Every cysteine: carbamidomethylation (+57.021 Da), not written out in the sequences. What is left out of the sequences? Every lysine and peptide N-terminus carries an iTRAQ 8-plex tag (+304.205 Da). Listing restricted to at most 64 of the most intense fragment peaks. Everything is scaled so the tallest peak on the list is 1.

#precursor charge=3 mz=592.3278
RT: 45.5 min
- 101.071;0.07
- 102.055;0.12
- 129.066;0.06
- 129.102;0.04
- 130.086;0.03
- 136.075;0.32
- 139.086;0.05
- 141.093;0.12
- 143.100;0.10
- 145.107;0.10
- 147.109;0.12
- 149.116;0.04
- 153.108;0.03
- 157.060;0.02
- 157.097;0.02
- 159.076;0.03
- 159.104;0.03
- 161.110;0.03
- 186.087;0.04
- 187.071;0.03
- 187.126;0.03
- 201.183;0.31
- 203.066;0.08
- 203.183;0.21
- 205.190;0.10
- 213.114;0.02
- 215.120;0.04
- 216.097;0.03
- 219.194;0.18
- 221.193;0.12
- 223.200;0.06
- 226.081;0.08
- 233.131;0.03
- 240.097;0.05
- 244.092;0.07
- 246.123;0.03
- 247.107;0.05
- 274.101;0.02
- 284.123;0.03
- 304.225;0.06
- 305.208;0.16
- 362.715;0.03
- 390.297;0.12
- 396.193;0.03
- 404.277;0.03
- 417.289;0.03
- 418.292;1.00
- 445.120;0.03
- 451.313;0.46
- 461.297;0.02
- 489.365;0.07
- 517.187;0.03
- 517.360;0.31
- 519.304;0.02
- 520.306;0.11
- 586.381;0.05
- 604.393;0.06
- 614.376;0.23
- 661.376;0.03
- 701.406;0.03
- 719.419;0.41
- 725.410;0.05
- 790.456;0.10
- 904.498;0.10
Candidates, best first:
- LVSDANEQYK - 99%
Bonds covered: 8 of 9; Order not shown by the fragments: E7-Q8
Annotation:
418.292 → b1
451.313 → y1
719.419 → b4
136.075 → Imm-Y
517.360 → b2
614.376 → y2
305.208 → cleaved tag
390.297 → a1
102.055 → Imm-E
904.498 → b6
790.456 → b5
226.081 → internal NE-18
203.066 → internal SD
101.071 → Imm-Q
489.365 → a2
244.092 → internal NE
604.393 → b3
586.381 → b3-18
725.410 → y3-17
186.087 → internal AN
187.071 → internal DA
701.406 → b4-18
159.076 → internal DA-28
216.097 → internal NE-28
274.101 → internal SDA

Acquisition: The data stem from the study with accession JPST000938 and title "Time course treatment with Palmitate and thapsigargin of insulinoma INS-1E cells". The specimen is from Rattus rattus. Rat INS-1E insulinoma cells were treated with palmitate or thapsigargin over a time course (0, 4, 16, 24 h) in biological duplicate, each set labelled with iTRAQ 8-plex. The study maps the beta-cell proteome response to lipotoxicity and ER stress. Sample details: material: INS-1E insulinoma cells; strain: INS-1E. For digestion, trypsin was used. Fragmentation was carried out by HCD, with LTQ Orbitrap Velos as the instrument.